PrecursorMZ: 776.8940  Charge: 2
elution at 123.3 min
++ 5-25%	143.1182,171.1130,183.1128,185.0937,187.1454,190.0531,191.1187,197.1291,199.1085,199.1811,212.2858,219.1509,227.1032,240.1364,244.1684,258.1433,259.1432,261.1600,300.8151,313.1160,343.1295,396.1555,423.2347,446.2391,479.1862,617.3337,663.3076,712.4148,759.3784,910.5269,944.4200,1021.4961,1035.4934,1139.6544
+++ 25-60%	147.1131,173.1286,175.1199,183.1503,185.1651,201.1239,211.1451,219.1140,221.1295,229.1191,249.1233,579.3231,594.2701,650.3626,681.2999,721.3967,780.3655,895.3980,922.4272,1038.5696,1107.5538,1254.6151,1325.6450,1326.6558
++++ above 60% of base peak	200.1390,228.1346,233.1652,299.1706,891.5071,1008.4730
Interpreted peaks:
* 175.1199 = y1+
* 200.1390 = a2+
* 228.1346 = b2+
* 299.1706 = b3+
* 446.2391 = b4+
* 594.2701 = y6+
* 681.2999 = y7+
* 780.3655 = y8+
* 895.3980 = y9+
* 1008.4730 = y10+
* 1107.5538 = y11+
* 1254.6151 = y12+
* 1325.6450 = y13+
* 1326.6558 = y13+ isotope
What it could be:
* NIAFVIDVSGSMSGR (very strong)
PTMs: none
Calculated mass: 1551.7715 Da
Error: +1.2 ppm
Backbone bonds with an ion: 9 of 14
Protein match: Inter-alpha-trypsin inhibitor heavy chain H3 (Itih3, Q63416)
Position in protein: 284-298
Protein's organism: Rattus norvegicus
Neutral mass: 1551.773 Da
Order taken from the database: N1-I2, G10-G14

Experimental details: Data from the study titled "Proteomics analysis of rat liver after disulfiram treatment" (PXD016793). Biological source: Rattus norvegicus. Sample conditions: strain: Sprague-Dawley; material: liver; treatment: none (standard diet alone); dose: 0 mg/kg body weight; medium: standard diet; time: 12 weeks. Peptides were generated by digestion with trypsin. The fragmentation method was HCD, and the measurements were made on Q Exactive.